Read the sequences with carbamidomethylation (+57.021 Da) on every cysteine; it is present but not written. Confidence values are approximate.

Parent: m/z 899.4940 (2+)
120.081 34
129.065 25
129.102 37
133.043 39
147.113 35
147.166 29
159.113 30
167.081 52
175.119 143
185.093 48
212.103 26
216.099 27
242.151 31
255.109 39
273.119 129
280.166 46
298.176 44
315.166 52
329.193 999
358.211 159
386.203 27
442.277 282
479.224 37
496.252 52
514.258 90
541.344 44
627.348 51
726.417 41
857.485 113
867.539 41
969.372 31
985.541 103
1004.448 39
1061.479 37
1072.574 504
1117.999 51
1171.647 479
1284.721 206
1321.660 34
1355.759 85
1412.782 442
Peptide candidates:
- GSQIGAIVSQQSTVIPGR (99%)
Chemical formula: C76H132N24O26 | Calculated mass: 1796.9745 Da | Explained intensity: 82% | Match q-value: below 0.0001 | Protein's organism: Solanum lycopersicum
Annotated peaks: internal-GA = 129.07, y1 = 175.12, internal-SQ = 216.10, internal-QI = 242.15, b3-18 = 255.11, b3 = 273.12, internal-VSQ = 315.17, y3 = 329.19, b4 = 386.20, y4 = 442.28, b6-18 = 496.25, b6 = 514.26, y5 = 541.34, b7 = 627.35, b8 = 726.42, y8 = 857.49, y9 = 985.54, y10 = 1072.57, y11 = 1171.65, y12 = 1284.72, y13 = 1355.76, y14 = 1412.78

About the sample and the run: In terms of species, the sample is from Solanum lycopersicum. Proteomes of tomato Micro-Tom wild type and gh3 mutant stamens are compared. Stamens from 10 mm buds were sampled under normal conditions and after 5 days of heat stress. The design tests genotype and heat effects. Conditions of this sample: strain: Micro-Tom; material: stamens from 10 mm floral buds. The proteins underwent trypsin digestion. The peptides were measured on Q Exactive.